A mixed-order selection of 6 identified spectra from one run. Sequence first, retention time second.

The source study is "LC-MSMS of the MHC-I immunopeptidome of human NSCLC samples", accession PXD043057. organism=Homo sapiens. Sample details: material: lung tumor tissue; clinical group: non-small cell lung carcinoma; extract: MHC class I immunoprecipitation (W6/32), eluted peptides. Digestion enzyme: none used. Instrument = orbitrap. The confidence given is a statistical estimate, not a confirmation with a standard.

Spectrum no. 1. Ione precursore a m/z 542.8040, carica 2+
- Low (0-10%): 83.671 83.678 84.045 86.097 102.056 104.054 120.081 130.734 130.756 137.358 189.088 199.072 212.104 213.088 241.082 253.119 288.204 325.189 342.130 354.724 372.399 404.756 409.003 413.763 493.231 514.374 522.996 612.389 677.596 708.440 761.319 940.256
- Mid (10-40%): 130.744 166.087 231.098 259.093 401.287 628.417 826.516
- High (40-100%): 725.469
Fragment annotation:
* 84.05 = imm E-H2O
* 86.10 = imm L/I
* 102.06 = a1+
* 212.10 = internal PN
* 231.10 = a2+
* 241.08 = b2-H2O+
* 259.09 = b2+
* 288.20 = y2+
* 325.19 = internal PNI
* 342.13 = b3-H2O+
* 354.72 = y6-NH3++
* 401.29 = y3+
* 404.76 = y7-H2O++
* 413.76 = y7++
* 514.37 = y4+
* 628.42 = y5+
* 708.44 = y6-NH3+
* 725.47 = y6+
* 826.52 = y7+
Plausible peptides: {"EETPNILRI": "99%"}
RT (min): 83.8

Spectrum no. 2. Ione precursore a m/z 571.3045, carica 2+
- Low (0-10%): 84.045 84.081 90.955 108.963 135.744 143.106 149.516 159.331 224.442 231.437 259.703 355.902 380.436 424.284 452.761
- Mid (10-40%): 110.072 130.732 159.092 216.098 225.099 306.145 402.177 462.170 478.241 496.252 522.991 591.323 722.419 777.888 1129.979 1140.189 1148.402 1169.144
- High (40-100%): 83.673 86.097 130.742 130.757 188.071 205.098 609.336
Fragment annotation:
* 86.10 = imm L/I
* 110.07 = imm H
* 159.09 = imm W
* 205.10 = y1+
* 216.10 = internal NT
* 225.10 = b2+
* 306.15 = y2+
* 402.18 = y3-H2O+
* 478.24 = b5-H2O+
* 496.25 = b5+
* 591.32 = b6-H2O+
* 609.34 = b6+
* 722.42 = b7+
Plausible peptides: {"HSVTALLNTW": "99%"}
RT (min): 91.5

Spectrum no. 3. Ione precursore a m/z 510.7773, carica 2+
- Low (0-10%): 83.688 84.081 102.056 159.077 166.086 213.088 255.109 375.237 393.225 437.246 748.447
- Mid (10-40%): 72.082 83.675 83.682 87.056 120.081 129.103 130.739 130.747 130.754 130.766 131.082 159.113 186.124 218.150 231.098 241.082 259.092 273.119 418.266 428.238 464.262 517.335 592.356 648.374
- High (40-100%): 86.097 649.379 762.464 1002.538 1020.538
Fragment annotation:
* 84.08 = imm K-NH3
* 86.10 = imm L/I
* 102.06 = a1+
* 120.08 = imm F
* 166.09 = y1+
* 186.12 = internal GK
* 231.10 = a2+
* 241.08 = b2-H2O+
* 259.09 = b2+
* 393.23 = y3+
* 428.24 = b8++
* 437.25 = y8-H2O++
* 464.26 = y4+
* 592.36 = y5+
* 649.38 = y6+
* 762.46 = y7+
Plausible peptides: {"EELGKAARF": "99%"}
RT (min): 43.8

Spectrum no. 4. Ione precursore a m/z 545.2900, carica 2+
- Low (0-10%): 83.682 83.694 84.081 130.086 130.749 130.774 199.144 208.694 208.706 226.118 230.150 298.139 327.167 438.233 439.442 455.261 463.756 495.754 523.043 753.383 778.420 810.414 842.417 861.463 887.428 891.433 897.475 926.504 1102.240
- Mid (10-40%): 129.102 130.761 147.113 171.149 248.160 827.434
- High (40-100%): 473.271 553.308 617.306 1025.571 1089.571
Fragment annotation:
* 84.08 = imm K-NH3
* 129.10 = y1-H2O+
* 130.09 = y1-NH3+
* 147.11 = y1+
* 171.15 = a2+
* 199.14 = b2+
* 230.15 = y2-H2O+
* 248.16 = y2+
* 327.17 = internal PQT
* 455.26 = y4-H2O+
* 463.76 = y8-CH4SO++
* 473.27 = y4+
* 495.75 = y8++
* 553.31 = b5-CH4SO+
* 617.31 = b5+
* 778.42 = b7-CH4SO+
* 827.43 = y7-CH4SO+
* 842.42 = b7+
* 891.43 = y7+
* 926.50 = y8-CH4SO+
* 1089.57 = prec+
Plausible peptides: {"VVM(ox)RDPQTK": "99%"}
RT (min): 10.5

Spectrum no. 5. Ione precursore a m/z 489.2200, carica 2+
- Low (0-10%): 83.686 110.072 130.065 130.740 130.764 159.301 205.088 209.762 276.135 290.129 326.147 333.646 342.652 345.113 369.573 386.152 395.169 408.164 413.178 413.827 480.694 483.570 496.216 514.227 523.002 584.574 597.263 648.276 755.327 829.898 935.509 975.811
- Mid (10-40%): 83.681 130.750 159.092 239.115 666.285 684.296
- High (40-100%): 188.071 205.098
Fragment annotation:
* 110.07 = imm H
* 159.09 = imm W
* 205.10 = y1+
* 239.12 = b2+
* 276.14 = y2+
* 326.15 = b3+
* 342.65 = b7-H2O++
* 395.17 = b4-H2O+
* 413.18 = b4+
* 496.22 = b5-H2O+
* 514.23 = b5+
* 597.26 = b6-H2O+
* 684.30 = b7-H2O+
* 755.33 = b8-H2O+
Plausible peptides: {"HTSSTTSAW": "99%"}
RT (min): 34.2

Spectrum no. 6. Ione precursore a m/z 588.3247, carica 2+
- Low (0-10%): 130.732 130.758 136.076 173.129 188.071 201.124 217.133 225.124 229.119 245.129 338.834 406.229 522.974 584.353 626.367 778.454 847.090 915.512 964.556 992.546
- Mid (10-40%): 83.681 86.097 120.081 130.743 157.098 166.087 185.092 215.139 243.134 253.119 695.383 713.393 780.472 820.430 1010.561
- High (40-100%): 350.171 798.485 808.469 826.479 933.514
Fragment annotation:
* 86.10 = imm L/I
* 120.08 = imm F
* 157.10 = internal PS-CO
* 166.09 = y1+
* 173.13 = internal SL-CO
* 185.09 = internal PS
* 201.12 = internal SL
* 215.14 = a2+
* 225.12 = b2-H2O+
* 243.13 = b2+
* 253.12 = y2+
* 350.17 = y3+
* 626.37 = b5+
* 695.38 = b6-H2O+
* 713.39 = b6+
* 798.49 = a7+
* 808.47 = b7-H2O+
* 820.43 = y7+
* 826.48 = b7+
* 915.51 = y8-H2O+
* 933.51 = y8+
* 992.55 = b9-H2O+
* 1010.56 = b9+
Plausible peptides: {"ELINRSLPSF": "99%"}
RT (min): 82.7